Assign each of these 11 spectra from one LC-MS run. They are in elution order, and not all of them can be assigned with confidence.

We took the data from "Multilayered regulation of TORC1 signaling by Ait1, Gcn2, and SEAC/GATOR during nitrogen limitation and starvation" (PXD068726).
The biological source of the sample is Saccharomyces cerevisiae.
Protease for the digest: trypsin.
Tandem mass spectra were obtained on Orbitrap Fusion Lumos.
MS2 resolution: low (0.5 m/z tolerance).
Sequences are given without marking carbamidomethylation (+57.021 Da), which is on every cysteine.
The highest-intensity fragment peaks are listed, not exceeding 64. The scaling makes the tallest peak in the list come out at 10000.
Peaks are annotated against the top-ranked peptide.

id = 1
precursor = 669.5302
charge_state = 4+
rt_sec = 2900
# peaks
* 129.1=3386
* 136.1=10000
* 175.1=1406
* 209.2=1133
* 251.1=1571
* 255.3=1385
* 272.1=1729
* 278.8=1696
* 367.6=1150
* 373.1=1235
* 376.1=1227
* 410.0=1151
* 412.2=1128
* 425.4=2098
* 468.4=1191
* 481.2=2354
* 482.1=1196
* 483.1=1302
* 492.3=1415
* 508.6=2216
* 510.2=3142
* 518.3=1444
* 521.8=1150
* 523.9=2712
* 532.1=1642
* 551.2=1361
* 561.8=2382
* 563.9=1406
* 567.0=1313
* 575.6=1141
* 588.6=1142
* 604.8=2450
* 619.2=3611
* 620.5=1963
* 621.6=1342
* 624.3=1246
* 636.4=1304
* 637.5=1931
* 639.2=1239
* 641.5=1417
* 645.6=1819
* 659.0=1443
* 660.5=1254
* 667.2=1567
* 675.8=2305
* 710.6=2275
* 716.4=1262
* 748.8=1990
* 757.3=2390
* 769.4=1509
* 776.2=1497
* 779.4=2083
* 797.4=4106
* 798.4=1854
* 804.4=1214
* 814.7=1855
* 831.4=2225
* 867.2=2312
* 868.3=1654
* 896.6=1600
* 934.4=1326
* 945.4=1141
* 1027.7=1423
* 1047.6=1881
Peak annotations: imm(Y) = 136.1 | y(7) = 797.4 | y(11)(2+) = 619.2 | y(4) = 510.2 | y(13)(2+) = 757.3 | y(12)(2+) = 675.8 | y(6) = 710.6 | y(7)-18 or y(21)-98(3+) = 779.4 | b(9) = 1047.6 | y(7) 13C = 798.4 | y(2) = 272.1 | y(15)(2+) = 896.6 | b(7) = 769.4 | y(4)-18 = 492.3 | y(1) = 175.1 | y(8) = 934.4 | y(5) = 639.2 | y(3) = 373.1 | b(3) = 410.0
Likeliest peptide: QNS(+79.97)SKGSDYDYNNSTHSAEHTPR (confidence 0.50) / QNSS(+79.97)KGSDYDYNNSTHSAEHTPR (confidence 0.25) / QNSSKGS(+79.97)DYDYNNSTHSAEHTPR (confidence 0.20)
The peaks do not settle the modification site.
From protein: Protein HBT1 (HBT1, Q07653)

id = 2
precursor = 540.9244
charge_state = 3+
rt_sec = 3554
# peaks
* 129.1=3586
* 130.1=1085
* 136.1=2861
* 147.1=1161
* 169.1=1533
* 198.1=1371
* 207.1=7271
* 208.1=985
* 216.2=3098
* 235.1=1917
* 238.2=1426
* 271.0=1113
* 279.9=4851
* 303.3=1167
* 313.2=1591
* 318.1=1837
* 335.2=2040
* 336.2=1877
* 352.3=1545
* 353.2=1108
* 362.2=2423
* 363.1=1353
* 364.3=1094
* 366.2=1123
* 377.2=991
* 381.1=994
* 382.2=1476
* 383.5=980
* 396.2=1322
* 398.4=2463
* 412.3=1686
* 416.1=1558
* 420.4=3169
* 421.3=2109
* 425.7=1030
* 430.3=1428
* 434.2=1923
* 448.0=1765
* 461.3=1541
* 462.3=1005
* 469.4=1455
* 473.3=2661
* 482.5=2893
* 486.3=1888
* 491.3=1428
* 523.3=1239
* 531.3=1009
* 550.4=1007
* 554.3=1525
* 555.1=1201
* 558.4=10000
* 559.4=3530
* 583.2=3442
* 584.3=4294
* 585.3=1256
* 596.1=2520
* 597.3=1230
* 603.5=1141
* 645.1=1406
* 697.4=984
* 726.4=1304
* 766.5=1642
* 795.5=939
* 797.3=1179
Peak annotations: y(5) = 558.4 | a(2) = 207.1 | y(5)(2+) = 279.9 | y(1)-18 = 129.1 | y(5) 13C = 559.4 | y(3) = 362.2 | b(2) = 235.1 | b(3)-98 = 318.1 | b(3) = 416.1 | y(4) = 461.3 | y(7) = 726.4 | b(7)-98 = 797.3 | y(1) = 147.1 | y(11)(2+) = 603.5
Likeliest peptide: SFT(+79.97)PSKS(+79.97)PAPVSKK (confidence 0.95)
Precursor mass error: +9.4 ppm; From protein: Actin-binding protein (ABP1, P15891); Order taken from the database: S1-F2, P4-S7, P8-A9, S12-K13

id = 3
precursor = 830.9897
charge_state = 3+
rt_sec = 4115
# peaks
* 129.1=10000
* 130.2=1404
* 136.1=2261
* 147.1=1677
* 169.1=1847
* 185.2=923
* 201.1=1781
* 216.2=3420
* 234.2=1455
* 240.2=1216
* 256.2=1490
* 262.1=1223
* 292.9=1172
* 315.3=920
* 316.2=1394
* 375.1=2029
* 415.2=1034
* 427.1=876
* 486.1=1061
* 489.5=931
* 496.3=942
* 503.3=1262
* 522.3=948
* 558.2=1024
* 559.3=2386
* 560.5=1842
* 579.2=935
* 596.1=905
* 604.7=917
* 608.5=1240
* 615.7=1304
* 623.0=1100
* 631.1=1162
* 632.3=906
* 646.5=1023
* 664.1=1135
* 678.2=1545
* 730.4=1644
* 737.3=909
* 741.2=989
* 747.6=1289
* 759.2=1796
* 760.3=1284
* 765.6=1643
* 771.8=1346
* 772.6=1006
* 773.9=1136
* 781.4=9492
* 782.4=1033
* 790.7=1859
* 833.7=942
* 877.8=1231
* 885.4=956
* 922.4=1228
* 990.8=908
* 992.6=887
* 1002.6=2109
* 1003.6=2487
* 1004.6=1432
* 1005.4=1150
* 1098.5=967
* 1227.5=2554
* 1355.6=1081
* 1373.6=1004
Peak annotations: y(1)-18 = 129.1 | b(2) = 216.2 | b(5) = 559.3 | imm(Y) = 136.1 | y(3) = 375.1 | b(7) or b(13)-98(2+) = 759.2 | y(1) = 147.1 | y(6)-17 = 730.4 | y(6) = 747.6 | y(4) = 503.3 | b(8) = 922.4 | y(2) = 262.1 | y(8)(2+) = 496.3 | b(3) = 315.3 | b(4)-17 = 427.1
Likeliest peptide: SKVEDAEYES(+79.97)S(+79.97)DDEDEKLDK (confidence 0.80) / SKVEDAEY(+79.97)ES(+79.97)SDDEDEKLDK (confidence 0.10) / SKVEDAEY(+79.97)ESS(+79.97)DDEDEKLDK (confidence 0.10)
The peaks do not settle the modification site.
From protein: rRNA biogenesis protein RRP5 (RRP5, Q05022)

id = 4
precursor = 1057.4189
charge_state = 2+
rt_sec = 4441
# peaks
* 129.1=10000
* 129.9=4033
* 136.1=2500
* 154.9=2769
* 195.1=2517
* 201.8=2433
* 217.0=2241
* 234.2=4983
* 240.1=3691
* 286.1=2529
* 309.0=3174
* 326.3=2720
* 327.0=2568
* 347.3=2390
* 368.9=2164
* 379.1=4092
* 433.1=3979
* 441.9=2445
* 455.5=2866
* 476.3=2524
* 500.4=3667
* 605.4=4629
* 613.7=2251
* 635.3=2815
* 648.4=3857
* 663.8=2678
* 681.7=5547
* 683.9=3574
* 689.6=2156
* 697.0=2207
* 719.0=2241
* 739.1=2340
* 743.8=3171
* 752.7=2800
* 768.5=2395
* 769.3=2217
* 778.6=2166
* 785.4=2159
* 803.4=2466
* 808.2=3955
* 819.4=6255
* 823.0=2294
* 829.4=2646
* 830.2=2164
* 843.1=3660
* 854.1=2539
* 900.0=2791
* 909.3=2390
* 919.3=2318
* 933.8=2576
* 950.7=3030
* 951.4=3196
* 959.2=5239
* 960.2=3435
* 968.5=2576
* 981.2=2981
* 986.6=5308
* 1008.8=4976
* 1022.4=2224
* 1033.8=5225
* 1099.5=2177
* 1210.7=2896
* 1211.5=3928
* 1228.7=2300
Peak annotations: y(1)-18 = 129.1 | b(7) = 819.4 | y(2) = 234.2 | prec-98(2+) = 1008.8 | y(5) = 605.4 | b(4) = 433.1 | y(10)(2+) = 648.4 | y(11)-98(2+) = 663.8 | b(3)-18 = 286.1 | y(4) = 476.3 | y(3) = 347.3 | b(2) = 217.0 | b(9) = 1099.5
Likeliest peptide: ESSEKEELS(+79.97)S(+79.97)ENEELSK (confidence 0.95)
Precursor mass error: +9.8 ppm; From protein: Trimethylguanosine synthase (TGS1, Q12052); Order taken from the database: E1-S2, S3-E4, K5-E7, L8-S9, S10-N12, S16-K17

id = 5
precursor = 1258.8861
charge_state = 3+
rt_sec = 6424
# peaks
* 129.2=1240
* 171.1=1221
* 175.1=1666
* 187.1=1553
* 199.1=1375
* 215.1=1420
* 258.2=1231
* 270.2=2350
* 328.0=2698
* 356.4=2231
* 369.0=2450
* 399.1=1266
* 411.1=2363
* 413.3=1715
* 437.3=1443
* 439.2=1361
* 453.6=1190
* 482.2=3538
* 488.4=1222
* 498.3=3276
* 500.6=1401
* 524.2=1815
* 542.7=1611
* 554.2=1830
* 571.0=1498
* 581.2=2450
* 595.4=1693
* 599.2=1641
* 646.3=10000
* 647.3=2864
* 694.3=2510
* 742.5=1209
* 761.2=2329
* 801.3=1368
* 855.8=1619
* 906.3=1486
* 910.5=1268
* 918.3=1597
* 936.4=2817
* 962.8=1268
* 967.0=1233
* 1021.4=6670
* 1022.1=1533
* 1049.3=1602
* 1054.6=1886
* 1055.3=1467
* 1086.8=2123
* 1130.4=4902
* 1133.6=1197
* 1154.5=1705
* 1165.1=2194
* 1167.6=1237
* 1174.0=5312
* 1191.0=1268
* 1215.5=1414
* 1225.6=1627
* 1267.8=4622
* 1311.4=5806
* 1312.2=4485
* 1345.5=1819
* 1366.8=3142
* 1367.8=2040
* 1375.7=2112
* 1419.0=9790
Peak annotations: y(6) = 646.3 | y(26)(2+) = 1419.0 | y(18)(2+) = 1021.4 | y(24)(2+) = 1311.4 | y(20)(2+) or y(30)(3+) = 1130.4 | y(23)(2+) = 1267.8 | b(5)-18 = 498.3 | y(6) 13C = 647.3 | y(7) = 761.2 | y(19)(2+) = 1086.8 | b(10) = 1154.5 | y(1) = 175.1 | b(6)-98 = 599.2 | b(19)-18(2+) = 1022.1 | y(10) = 1167.6 | b(3) = 258.2 | y(4) = 488.4 | b(2) = 171.1
Likeliest peptide: VASEET(+79.97)LESQSSTSSMGIRPESSFNYEDASNQAR (confidence 0.50) / VAS(+79.97)EETLESQSSTSSMGIRPESSFNYEDASNQAR (confidence 0.20) / VASEETLES(+79.97)QSSTSSMGIRPESSFNYEDASNQAR (confidence 0.15)
The peaks do not settle the modification site.
From protein: PHO85 cyclin-6 (PCL6, P40038)

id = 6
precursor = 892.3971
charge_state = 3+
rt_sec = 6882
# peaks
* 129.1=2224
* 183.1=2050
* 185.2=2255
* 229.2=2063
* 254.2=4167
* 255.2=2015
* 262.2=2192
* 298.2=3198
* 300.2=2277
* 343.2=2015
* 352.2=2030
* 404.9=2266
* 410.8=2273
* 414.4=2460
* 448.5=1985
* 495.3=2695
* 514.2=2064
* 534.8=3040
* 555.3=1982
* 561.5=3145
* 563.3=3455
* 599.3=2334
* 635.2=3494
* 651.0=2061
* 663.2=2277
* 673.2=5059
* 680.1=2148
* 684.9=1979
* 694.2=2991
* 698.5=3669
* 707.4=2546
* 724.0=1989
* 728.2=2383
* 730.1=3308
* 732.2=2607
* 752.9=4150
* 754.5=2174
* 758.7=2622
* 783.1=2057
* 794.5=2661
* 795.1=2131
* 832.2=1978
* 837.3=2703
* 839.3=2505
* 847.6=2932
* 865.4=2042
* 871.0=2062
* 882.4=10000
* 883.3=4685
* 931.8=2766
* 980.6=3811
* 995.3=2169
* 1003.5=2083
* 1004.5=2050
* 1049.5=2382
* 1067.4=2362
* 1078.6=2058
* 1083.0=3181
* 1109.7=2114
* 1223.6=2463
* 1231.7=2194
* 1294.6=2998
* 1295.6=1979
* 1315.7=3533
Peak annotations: y(8) = 882.4 | y(8) 13C = 883.3 | b(9) = 980.6 | y(13)(2+) = 698.5 | y(5) = 563.3 | y(12) = 1294.6 | y(6) = 694.2 | y(11) = 1223.6 | b(10)-18 = 1049.5 | b(10) = 1067.4 | y(2) = 262.2 | y(10) = 1109.7 | y(8)-17 = 865.4 | b(3) = 352.2 | y(10)(2+) = 555.3 | y(12) 13C = 1295.6
Likeliest peptide: LGT(+79.97)PSEDTVSAAATANNISTMGDESR (confidence 0.60) / LGTPSEDTVS(+79.97)AAATANNISTMGDESR (confidence 0.15) / LGTPSEDT(+79.97)VSAAATANNISTMGDESR (confidence 0.10) / LGTPS(+79.97)EDTVSAAATANNISTMGDESR (confidence 0.05)
The peaks do not settle the modification site.
From protein: Protein PAM1 (PAM1, P37304)

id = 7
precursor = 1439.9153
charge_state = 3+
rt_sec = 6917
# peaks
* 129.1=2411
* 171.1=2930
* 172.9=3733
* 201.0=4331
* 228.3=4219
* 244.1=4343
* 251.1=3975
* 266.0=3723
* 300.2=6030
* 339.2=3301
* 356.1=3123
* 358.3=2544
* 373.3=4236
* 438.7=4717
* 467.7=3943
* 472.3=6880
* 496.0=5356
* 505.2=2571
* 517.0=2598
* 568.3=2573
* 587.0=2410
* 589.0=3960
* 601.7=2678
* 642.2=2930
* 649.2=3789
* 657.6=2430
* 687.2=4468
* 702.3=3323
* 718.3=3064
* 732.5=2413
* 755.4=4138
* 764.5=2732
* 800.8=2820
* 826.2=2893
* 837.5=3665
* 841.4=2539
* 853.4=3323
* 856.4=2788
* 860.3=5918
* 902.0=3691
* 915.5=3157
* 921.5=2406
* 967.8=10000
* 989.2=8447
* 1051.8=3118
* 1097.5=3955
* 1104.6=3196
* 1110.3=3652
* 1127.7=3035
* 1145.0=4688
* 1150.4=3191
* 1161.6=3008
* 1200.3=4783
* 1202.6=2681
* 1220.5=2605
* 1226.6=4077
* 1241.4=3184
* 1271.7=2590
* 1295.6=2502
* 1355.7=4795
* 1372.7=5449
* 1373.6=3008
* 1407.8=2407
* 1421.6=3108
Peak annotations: b(3) = 300.2 | y(8) = 860.3 | y(13) = 1372.7 | b(2) = 201.0 | b(7) = 755.4 | a(2) = 172.9 | y(10) = 1104.6 | y(13) 13C = 1373.6 | b(6) = 642.2 | y(1)-18 = 129.1
Likeliest peptide: AEVVDKLDEEES(+79.97)EDS(+79.97)YEQDYADPEPGNDEGSNENIVK (confidence 0.30) / AEVVDKLDEEES(+79.97)EDSYEQDY(+79.97)ADPEPGNDEGSNENIVK (confidence 0.15) / AEVVDKLDEEES(+79.97)EDSY(+79.97)EQDYADPEPGNDEGSNENIVK (confidence 0.15) / AEVVDKLDEEESEDS(+79.97)YEQDY(+79.97)ADPEPGNDEGSNENIVK (confidence 0.10)
The peaks do not settle the modification site.

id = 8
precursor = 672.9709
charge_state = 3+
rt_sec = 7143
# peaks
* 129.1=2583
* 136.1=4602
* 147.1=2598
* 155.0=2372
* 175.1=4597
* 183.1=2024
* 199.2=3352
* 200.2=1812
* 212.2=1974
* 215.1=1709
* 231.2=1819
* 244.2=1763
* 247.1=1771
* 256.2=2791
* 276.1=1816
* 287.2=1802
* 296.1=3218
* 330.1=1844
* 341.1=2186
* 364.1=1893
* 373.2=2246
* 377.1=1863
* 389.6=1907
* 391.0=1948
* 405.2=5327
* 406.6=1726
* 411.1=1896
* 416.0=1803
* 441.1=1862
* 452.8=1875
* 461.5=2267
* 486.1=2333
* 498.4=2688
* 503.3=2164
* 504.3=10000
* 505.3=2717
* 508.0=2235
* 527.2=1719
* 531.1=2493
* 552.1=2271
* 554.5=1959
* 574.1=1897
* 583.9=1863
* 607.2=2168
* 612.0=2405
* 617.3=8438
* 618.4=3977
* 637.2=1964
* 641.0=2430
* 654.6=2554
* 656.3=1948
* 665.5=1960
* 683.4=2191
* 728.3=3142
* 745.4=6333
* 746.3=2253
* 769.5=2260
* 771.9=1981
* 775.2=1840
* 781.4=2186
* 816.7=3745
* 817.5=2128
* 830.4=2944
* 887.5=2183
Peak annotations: y(4) = 504.3 | y(5) = 617.3 | y(6) = 745.4 | y(3) = 405.2 | imm(Y) = 136.1 | y(1) = 175.1 | y(5) 13C = 618.4 | y(7) = 816.7 | b(7)-98 = 830.4 | y(4) 13C = 505.3 | y(6) 13C = 746.3 | y(6)(2+) = 373.2 | y(8) = 887.5 | y(7) 13C = 817.5 | y(2)-17 or b(4)(2+) = 287.2
Likeliest peptide: ELYS(+79.97)PEEDSAAQLVTER (confidence 0.70) / ELYSPEEDS(+79.97)AAQLVTER (confidence 0.20) / ELY(+79.97)SPEEDSAAQLVTER (confidence 0.10)
The peaks do not settle the modification site.
From protein: Vacuolar arginine/histidine antiporter YPQ2 (YPQ2, Q06328)

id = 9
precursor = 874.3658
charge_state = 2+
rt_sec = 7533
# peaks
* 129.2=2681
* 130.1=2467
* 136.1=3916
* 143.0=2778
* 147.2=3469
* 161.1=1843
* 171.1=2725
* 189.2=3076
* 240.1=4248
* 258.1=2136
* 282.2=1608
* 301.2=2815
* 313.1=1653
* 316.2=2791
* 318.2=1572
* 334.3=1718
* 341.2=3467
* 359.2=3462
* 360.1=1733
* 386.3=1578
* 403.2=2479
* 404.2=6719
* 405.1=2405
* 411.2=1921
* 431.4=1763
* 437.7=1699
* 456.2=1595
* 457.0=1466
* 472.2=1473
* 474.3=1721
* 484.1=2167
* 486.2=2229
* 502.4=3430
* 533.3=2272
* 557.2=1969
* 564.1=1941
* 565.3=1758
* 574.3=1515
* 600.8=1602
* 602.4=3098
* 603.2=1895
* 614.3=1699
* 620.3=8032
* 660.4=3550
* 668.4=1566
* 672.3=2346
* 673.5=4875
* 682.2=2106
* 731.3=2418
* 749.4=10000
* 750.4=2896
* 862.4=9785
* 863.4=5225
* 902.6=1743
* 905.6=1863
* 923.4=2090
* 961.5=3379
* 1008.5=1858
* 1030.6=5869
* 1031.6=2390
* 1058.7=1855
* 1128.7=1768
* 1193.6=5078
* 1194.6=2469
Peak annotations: y(7) = 749.4 | y(8) = 862.4 | y(6) or b(5) = 620.3 | y(4) = 404.2 | y(10)-98 = 1030.6 | y(8) 13C = 863.4 | y(11)-98 = 1193.6 | imm(Y) = 136.1 | y(1) = 147.2 | b(4)-98 = 359.2 | y(9) = 961.5 | b(2) = 189.2 | y(7) 13C = 750.4 | b(2)-18 = 171.1 | y(1)-18 = 129.2 | y(11)-98 13C = 1194.6 | y(7)-18 or y(13)-98(2+) = 731.3 | y(4) 13C = 405.1 | y(10)-98 13C = 1031.6 | y(5) = 533.3 | b(3)-18 = 258.1 | a(2) = 161.1 | y(10) = 1128.7 | y(4)-18 = 386.3
Likeliest peptide: STST(+79.97)YS(+79.97)VIESESGLK (confidence 0.30) / STS(+79.97)TYS(+79.97)VIESESGLK (confidence 0.25) / ST(+79.97)STYS(+79.97)VIESESGLK (confidence 0.20) / S(+79.97)TSTYS(+79.97)VIESESGLK (confidence 0.10)
The peaks do not settle the modification site.
From protein: Uncharacterized membrane protein TOS7 (TOS7, Q08157)

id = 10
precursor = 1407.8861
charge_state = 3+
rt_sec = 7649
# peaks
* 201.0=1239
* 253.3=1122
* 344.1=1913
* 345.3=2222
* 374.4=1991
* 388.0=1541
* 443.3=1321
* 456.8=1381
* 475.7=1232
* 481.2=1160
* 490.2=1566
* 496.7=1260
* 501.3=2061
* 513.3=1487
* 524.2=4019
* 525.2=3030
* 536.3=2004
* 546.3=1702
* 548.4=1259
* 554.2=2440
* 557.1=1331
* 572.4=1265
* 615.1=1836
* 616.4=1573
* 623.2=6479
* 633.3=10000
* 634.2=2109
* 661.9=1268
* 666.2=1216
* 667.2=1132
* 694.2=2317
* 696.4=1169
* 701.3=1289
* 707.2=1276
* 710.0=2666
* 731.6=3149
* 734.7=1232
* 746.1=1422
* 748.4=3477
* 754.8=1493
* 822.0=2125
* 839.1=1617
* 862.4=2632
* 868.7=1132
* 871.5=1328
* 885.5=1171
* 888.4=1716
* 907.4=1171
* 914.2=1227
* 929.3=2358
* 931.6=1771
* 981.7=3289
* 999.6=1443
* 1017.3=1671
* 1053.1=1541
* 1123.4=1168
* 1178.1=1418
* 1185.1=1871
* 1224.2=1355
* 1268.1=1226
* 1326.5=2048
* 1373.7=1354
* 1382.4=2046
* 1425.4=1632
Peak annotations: y(6) = 633.3 | b(6) = 623.2 | b(5) = 524.2 | y(7) = 748.4 | b(10) = 981.7 | b(9)-18 = 862.4 | b(7) = 694.2 | y(3)-17 = 345.3 | y(6) 13C = 634.2 | y(5) = 536.3 | y(13)-98 = 1373.7 | b(15)(2+) = 734.7 | b(12) = 1123.4 | b(2) = 253.3
Likeliest peptide: DHEAAVASVTAADNDDPMDIDDT(+79.97)DADT(+79.97)DAENLDPSSQSK (confidence 0.40) / DHEAAVAS(+79.97)VTAADNDDPMDIDDTDADT(+79.97)DAENLDPSSQSK (confidence 0.20) / DHEAAVAS(+79.97)VT(+79.97)AADNDDPMDIDDTDADTDAENLDPSSQSK (confidence 0.10) / DHEAAVAS(+79.97)VTAADNDDPMDIDDT(+79.97)DADTDAENLDPSSQSK (confidence 0.05)
The peaks do not settle the modification site.

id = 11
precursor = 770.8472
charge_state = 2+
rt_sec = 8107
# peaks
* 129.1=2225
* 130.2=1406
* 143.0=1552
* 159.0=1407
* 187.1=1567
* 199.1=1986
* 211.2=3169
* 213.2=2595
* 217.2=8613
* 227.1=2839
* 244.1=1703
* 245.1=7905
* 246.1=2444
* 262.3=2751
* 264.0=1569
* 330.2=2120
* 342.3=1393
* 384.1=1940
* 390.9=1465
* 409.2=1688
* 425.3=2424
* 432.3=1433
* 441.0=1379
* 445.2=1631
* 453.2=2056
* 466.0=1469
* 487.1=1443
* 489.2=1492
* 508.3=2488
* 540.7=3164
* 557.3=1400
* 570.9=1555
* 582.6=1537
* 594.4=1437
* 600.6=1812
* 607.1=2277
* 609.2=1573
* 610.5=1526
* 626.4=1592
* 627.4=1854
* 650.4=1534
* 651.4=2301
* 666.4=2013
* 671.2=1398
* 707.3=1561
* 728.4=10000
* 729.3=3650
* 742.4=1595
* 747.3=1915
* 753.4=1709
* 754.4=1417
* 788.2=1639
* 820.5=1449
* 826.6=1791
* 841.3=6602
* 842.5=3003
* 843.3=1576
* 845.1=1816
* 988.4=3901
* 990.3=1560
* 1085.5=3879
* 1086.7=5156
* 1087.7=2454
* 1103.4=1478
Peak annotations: y(6)-98 = 728.4 | a(2) = 217.2 | b(2) = 245.1 | y(7)-98 = 841.3 | y(8) = 1086.7 | y(8)-98 = 988.4 | y(9)-98 = 1085.5 | y(6)-98 13C = 729.3 | b(2)-18 = 227.1 | y(2) = 262.3 | y(4)-98 = 508.3 | y(8) 13C = 1087.7 | y(3) = 425.3 | a(3) = 330.2 | y(6) = 826.6 | y(2)-18 = 244.1
Likeliest peptide: EDLPFIGYT(+79.97)YSR (confidence 0.75) / EDLPFIGYTYS(+79.97)R (confidence 0.20)
The peaks do not settle the modification site.
From protein: Serine/threonine-protein kinase CBK1 (CBK1, P53894)